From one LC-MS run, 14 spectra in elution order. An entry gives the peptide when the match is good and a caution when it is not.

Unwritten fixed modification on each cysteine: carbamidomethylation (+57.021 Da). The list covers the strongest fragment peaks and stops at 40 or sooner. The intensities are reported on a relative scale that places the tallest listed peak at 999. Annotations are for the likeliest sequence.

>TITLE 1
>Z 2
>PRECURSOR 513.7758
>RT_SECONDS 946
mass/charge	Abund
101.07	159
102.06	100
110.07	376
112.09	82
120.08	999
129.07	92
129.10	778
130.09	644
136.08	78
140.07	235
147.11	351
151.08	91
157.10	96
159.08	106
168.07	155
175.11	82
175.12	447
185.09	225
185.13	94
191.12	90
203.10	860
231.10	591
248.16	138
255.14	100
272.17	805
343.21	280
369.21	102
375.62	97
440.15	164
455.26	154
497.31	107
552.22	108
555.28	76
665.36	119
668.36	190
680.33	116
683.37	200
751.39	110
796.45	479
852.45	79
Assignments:
ion	m/z
immonium E	102.06
y1-H2O	129.10
y1-NH3	130.09
y1	147.11
a2	203.10
b2	231.10
y2	248.16
b5	552.22
y6-H2O	665.36
b6	680.33
y6	683.37
y7	796.45
Putative IDs:
* TELADKVTK + a sodium ion in place of a proton (+21.982 Da) (site open) (strong)
Protein: Myosin-9 (Myh9, Q8VDD5); Position in protein: 1269-1277

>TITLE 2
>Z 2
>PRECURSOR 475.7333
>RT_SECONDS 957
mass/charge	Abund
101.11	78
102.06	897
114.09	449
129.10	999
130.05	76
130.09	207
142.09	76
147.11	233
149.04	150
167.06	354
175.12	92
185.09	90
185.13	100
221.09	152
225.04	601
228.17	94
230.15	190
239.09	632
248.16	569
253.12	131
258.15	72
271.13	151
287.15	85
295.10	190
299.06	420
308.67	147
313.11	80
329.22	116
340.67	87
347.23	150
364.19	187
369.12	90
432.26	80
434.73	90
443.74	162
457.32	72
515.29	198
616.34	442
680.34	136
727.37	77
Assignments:
ion	m/z
immonium K	101.11
immonium E	102.06
a1	114.09
y1-H2O	129.10
y1-NH3	130.09
b1	142.09
y1	147.11
b2-H2O	253.12
y2-H2O	258.15
b2	271.13
y5-CH4SO++	308.67
y5++	340.67
y3	432.26
parent-CH4SO++	443.74
y4-CH4SO	515.29
y5-CH4SO	616.34
y5	680.34
Putative IDs:
* (+27.99)-IETM(+15.99)REK (strong)
Theoretical neutral mass: 949.4539 Da; Precursor error: -1.9 ppm; Intensity explained: 49%; Bonds covered: 4 of 6; Protein: Albumin (ALB, P02769); Position in protein: 205-211; Order not fixed by the main ion series: T3-M4, R5-E6

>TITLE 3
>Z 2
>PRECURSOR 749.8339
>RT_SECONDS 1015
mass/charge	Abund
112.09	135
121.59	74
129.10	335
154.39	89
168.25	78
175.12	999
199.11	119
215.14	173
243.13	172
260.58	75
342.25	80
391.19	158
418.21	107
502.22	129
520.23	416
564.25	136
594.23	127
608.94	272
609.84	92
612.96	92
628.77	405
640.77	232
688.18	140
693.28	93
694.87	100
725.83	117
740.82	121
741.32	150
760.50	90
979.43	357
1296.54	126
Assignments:
ion	m/z
immonium R-NH3	112.09
y1	175.12
a2	215.14
b2	243.13
y3	391.19
y4-H2O	502.22
y4	520.23
b5	594.23
y11++	628.77
y12++	693.28
parent-H2O++	740.82
parent-NH3++	741.32
b9	979.43
Putative IDs:
* LEEAEKAADESER plus a sodium ion in place of a proton (+21.982 Da), site not determined (strong)

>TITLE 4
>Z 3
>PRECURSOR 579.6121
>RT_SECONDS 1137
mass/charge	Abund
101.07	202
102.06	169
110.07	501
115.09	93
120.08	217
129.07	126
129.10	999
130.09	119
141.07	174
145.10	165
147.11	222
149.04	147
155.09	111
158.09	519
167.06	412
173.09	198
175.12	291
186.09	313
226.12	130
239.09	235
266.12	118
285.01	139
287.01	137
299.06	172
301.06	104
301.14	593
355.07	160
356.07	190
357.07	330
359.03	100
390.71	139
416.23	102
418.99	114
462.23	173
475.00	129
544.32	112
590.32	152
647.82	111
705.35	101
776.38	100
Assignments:
ion	m/z
immonium Q	101.07
immonium E	102.06
immonium F	120.08
a2	158.09
y1	175.12
b2	186.09
y4	462.23
y5	590.32
y11++	647.82
y6	705.35
y7	776.38
Putative IDs:
* NAEQFKDQADKAS(+27.99)TR (weak)
* NAEQFKDQADKAST(+27.99)R (very weak)
The doubt is over which residue is modified.
Protein: Myosin-9 (Myh9, Q8VDD5); Position in protein: 1857-1871

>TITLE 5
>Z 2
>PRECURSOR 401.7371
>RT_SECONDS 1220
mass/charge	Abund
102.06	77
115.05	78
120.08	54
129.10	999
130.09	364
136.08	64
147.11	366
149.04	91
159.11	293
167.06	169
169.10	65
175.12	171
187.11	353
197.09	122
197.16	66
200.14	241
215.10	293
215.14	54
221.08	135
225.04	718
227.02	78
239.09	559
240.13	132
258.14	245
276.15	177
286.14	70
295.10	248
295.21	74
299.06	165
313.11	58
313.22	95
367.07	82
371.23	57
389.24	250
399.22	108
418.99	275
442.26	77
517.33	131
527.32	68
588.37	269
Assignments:
ion	m/z
immonium E	102.06
y1-H2O	129.10
y1-NH3	130.09
y1	147.11
a2	187.11
b2-H2O	197.09
b2	215.10
a3	258.14
y2	276.15
b3	286.14
int(AKL)	313.22
y3-H2O	371.23
y3	389.24
int(AKLE)	442.26
y4	517.33
b5	527.32
y5	588.37
Putative IDs:
* (+27.99)-SVAKLEK (strong)
Theoretical neutral mass: 801.4596 Da; Precursor error: +0.0 ppm; Intensity explained: 50%; Bonds covered: 5 of 6; Order not fixed by the main ion series: S1-V2

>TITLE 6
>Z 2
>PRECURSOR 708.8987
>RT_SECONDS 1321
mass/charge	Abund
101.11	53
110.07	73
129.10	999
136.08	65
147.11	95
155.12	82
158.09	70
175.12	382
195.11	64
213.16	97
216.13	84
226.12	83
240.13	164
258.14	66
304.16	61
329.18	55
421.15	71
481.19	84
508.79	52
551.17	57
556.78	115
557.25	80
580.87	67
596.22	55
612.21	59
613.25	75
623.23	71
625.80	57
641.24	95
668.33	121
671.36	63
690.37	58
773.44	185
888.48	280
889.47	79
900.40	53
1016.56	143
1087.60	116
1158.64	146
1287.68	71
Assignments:
ion	m/z
a1	101.11
y1-NH3	158.09
y1	175.12
b2-H2O	240.13
b2	258.14
b3	329.18
y9++	508.79
y7	773.44
y8	888.48
y9	1016.56
y10	1087.60
y11	1158.64
y12	1287.68
Putative IDs:
* KEAAKDELSVGLR as its M+1 isotope (very strong)
Theoretical neutral mass: 1414.7780 Da; Intensity explained: 38%; Bonds covered: 7 of 12; Protein: Unconventional myosin-XVIIIa (Myo18a, A0A4Y5WWJ7); Position in protein: 161-173; Order not fixed by the main ion series: E7-L12

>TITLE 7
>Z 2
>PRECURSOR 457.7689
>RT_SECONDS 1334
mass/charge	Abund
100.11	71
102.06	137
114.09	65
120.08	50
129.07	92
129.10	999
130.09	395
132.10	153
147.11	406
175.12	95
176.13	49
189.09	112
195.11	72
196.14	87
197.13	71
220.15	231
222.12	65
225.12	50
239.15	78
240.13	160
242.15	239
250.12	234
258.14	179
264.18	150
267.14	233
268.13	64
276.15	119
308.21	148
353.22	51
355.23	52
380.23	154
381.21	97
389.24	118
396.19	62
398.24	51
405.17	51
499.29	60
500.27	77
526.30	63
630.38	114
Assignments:
ion	m/z
immonium E	102.06
a1	129.07
y1-H2O	129.10
y1-NH3	130.09
y1	147.11
y2-H2O	258.14
b2-H2O	267.14
b2-NH3	268.13
y2	276.15
int(LQL)	355.23
b3-H2O	380.23
b3-NH3	381.21
y3	389.24
b3	398.24
y4-H2O	499.29
y4-NH3	500.27
b4	526.30
y5	630.38
Putative IDs:
* (+27.99)-QKLQLEK (strong)
Theoretical neutral mass: 913.5233 Da; Precursor error: -0.0 ppm; Intensity explained: 59%; Bonds covered: 5 of 6; Order not fixed by the main ion series: Q1-K2

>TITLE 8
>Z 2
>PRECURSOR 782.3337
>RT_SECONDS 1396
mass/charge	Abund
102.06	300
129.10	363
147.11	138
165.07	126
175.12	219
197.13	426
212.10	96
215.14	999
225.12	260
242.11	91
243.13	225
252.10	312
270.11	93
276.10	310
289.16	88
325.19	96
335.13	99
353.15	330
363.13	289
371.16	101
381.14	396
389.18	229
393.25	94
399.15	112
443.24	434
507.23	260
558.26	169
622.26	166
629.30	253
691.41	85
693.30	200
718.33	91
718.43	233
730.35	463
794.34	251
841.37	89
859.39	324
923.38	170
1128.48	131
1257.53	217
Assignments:
ion	m/z
a1	102.06
y1	175.12
a2	215.14
b2-H2O	225.12
b2	243.13
int(D(-18.01)AT-H2O)	252.10
int(D(-18.01)AT)	270.11
y2	289.16
int(ED(-18.01)AT)	399.15
y4-CH4SO	443.24
y4	507.23
y5-CH4SO	558.26
y5	622.26
y6-CH4SO	629.30
y6	693.30
y7-CH4SO	730.35
y7	794.34
y8-CH4SO	859.39
y8	923.38
y12-CH4SO	1257.53
Putative IDs:
* ELED(-18.01)ATETADAM(+15.99)NR (weak)
* ELEDAT(-18.01)ETADAM(+15.99)NR (very weak)
* ELE(-18.01)DATETADAM(+15.99)NR (very weak)
The doubt is over which residue is modified.
Protein: Myosin-9 (Myh9, Q8VDD5); Position in protein: 1899-1912

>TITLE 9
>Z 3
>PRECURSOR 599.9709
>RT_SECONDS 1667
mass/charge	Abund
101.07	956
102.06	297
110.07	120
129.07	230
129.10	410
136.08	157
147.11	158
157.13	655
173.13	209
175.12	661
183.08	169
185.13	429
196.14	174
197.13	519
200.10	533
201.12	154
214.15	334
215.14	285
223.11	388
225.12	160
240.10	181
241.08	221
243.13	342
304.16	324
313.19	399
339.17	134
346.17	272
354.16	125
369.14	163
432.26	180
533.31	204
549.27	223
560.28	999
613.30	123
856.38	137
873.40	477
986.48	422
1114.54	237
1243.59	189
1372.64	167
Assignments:
ion	m/z
immonium Q	101.07
immonium E	102.06
a2	157.13
y1	175.12
b2	185.13
y2	304.16
b3	313.19
int(QLD(-18.01))	339.17
y3	432.26
y4	533.31
y9-NH3++	549.27
y10-H2O++	613.30
y7-NH3	856.38
y7	873.40
y8	986.48
y9	1114.54
y10	1243.59
y11	1372.64
Putative IDs:
* IAQLEEQLD(-18.01)NETKER (moderate)
* IAQLEEQLDNE(-18.01)TKER (very weak)
The doubt is over which residue is modified.
Protein: Myosin-9 (Myh9, Q8VDD5); Position in protein: 1816-1830

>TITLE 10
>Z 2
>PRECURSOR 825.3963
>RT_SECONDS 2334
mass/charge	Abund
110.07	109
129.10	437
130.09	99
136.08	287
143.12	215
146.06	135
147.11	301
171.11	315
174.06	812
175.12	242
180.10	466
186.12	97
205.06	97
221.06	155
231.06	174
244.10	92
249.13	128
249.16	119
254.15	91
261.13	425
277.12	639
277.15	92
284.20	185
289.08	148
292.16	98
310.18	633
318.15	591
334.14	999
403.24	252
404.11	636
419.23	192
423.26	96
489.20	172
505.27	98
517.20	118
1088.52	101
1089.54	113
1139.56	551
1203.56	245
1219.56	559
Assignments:
ion	m/z
y1	175.12
b3-CH4SO	254.15
b2	261.13
b3	318.15
y10	1219.56
Putative IDs:
* IM(+15.99)GIPEDEQM(+31.99)GLLR (very weak)

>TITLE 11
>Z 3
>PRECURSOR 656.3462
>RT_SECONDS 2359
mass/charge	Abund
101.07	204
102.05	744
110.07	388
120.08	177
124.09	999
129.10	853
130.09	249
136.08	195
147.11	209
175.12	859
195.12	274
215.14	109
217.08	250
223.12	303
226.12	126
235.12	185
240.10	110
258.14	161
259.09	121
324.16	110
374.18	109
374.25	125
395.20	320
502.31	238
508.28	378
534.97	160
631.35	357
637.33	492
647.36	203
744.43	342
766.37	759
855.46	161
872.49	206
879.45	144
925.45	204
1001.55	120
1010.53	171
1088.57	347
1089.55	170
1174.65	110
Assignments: nothing assigned
Putative IDs: unidentified

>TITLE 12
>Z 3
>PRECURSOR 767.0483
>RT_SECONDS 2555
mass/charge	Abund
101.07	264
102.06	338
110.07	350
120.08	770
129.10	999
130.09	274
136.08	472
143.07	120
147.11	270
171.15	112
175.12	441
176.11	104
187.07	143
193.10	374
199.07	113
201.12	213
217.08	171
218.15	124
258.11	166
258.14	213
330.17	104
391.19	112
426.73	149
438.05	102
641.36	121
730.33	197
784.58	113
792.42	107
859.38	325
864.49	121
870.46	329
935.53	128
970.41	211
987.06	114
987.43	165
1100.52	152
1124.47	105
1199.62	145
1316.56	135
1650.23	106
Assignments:
ion	m/z
immonium Q	101.07
immonium E	102.06
y1	175.12
y3	391.19
b7-H2O++	426.73
b5	641.36
y6	730.33
y7	859.38
b7	870.46
y8-NH3	970.41
y8	987.43
y9	1100.52
b10	1199.62
Putative IDs:
* IRELETQISELQED(-18.01)LESER (very weak)
* IRELETQISELQEDLE(-18.01)SER (very weak)
The doubt is over which residue is modified.

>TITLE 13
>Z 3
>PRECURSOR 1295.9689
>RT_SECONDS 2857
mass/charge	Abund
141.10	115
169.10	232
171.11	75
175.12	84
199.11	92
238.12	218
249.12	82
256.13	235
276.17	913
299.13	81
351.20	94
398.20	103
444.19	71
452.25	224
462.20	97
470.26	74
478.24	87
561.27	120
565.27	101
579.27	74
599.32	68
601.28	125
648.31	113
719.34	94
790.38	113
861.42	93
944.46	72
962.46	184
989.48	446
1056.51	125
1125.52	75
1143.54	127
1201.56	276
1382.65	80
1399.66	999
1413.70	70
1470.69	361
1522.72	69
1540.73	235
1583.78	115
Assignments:
ion	m/z
y1	175.12
b8	989.48
b12-NH3	1399.66
b13-NH3	1470.69
b27-NH3++	1540.73
Putative IDs:
* LFQTEPLCAIQDAEGTIHEVKAACREEIQSN(+0.98)AVR as its M+1 isotope (very weak)
* LFQTEPLCAIQ(+0.98)DAEGTIHEVKAACREEIQSNAVR as its M+1 isotope (very weak)
* LFQTEPLCAIQDAEGTIHEVKAACREEIQ(+0.98)SNAVR as its M+1 isotope (very weak)
* LFQTEPLCAIQDAEGTIHEVKAACREEIQSNAVR as its M+2 isotope (very weak)
The extra dalton could be deamidation or an isotope peak.

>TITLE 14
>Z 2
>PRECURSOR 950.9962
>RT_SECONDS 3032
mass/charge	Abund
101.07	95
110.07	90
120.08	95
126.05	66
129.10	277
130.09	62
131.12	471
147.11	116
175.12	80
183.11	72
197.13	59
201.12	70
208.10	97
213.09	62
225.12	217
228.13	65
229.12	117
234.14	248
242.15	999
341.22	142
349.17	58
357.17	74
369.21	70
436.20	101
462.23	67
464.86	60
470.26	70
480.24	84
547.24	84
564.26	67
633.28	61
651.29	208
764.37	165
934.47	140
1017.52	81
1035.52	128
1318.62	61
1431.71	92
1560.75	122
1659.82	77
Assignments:
ion	m/z
immonium Q	101.07
y1-H2O	129.10
y1-NH3	130.09
y1	147.11
int(VT-H2O)	183.11
int(VT)	201.12
b2-NH3	225.12
int(QV)	228.13
int(VE)	229.12
y2	234.14
b2	242.15
b3	341.22
y3	349.17
int(QVE)	357.17
y4	436.20
b4	470.26
y5-NH3	547.24
y5	564.26
y6-H2O	633.28
y6	651.29
y7	764.37
y9	934.47
y10-H2O	1017.52
y10	1035.52
y13	1318.62
y14	1431.71
y15	1560.75
y16	1659.82
Putative IDs:
* LQVELD(-18.01)SVTGLLSQSDSK (moderate)
* LQVELDS(-18.01)VTGLLSQSDSK (very weak)
The doubt is over which residue is modified.
Protein: Myosin-9 (Myh9, Q8VDD5); Position in protein: 1278-1295

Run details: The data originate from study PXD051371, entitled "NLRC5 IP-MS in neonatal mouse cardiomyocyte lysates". Organism: Mus musculus. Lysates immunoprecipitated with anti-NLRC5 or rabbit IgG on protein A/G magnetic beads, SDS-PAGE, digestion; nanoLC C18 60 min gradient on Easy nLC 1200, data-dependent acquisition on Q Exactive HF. The proteins underwent trypsin digestion. Setup: Q Exactive HF, HCD.